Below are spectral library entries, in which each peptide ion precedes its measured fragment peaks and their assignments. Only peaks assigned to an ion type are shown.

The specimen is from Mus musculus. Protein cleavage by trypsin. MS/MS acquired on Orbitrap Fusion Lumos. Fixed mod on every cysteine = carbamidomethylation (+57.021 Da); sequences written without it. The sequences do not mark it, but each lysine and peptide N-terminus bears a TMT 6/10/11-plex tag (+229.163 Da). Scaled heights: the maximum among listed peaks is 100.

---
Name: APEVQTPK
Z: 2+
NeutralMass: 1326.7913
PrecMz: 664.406
mass: [230.171,273.213,301.208,326.172,376.276,473.329,499.309,527.304,574.377,684.425,754.431,912.536,1027.597]
abundance: [100.0,27.6,27.1,5.2,19.2,41.0,4.7,9.3,9.7,15.7,8.5,8.9,8.0]
ion: ["cleaved tag","a1","b1","int(PEV)","y1","y2","a3","b3","y3","y4-H2O","b5","y6-H2O","y7"]
Match probability: 0.99

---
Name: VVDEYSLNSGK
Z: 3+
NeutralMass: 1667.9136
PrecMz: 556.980
mass: [136.076,173.129,174.088,183.113,201.124,202.083,228.135,230.171,301.245,308.685,329.240,376.277,400.313,428.308,433.298,502.320,520.331,543.336,616.364,617.348,634.374,644.384,672.379,730.432,747.459,807.447,817.464,835.443,894.479,904.464,922.474]
abundance: [65.5,14.6,3.1,2.5,3.8,3.9,3.5,37.7,11.1,3.6,26.5,23.1,2.7,18.2,47.3,4.2,48.4,75.8,6.8,29.0,47.0,19.5,100.0,6.3,5.5,15.3,3.8,33.1,10.4,45.1,27.1]
ion: ["imm. Y","int(SL-CO)","int(NS-CO)","int(SL-H2O)","int(SL)","int(NS)","int(LN)","cleaved tag","a1","y4-H2O²⁺","b1","y1","a2","b2","y2","y3-H2O","y3","b3","y4-H2O","y4-NH3","y4","a4","b4","y5-NH3","y5","a5","y6-NH3","b5","a6","b6-H2O","b6"]
Match probability: 0.99

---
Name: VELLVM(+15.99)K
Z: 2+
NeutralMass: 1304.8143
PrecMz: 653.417
mass: [230.171,301.245,329.240,376.277,430.288,458.283,459.314,543.372,558.383,571.367,621.417,656.457,671.468,684.452,755.525,783.521,784.551,913.595]
abundance: [100.0,23.8,20.3,41.3,9.8,36.4,26.8,7.4,16.5,33.5,83.8,5.9,13.1,36.9,19.2,18.1,8.0,12.7]
ion: ["cleaved tag","a1","b1","y1","a2","b2","y2-CH4SO","a3","y3-CH4SO","b3","parent-CH4SO²⁺","a4","y4-CH4SO","b4","a5","b5","y5-CH4SO","y6-CH4SO"]
Match probability: 0.99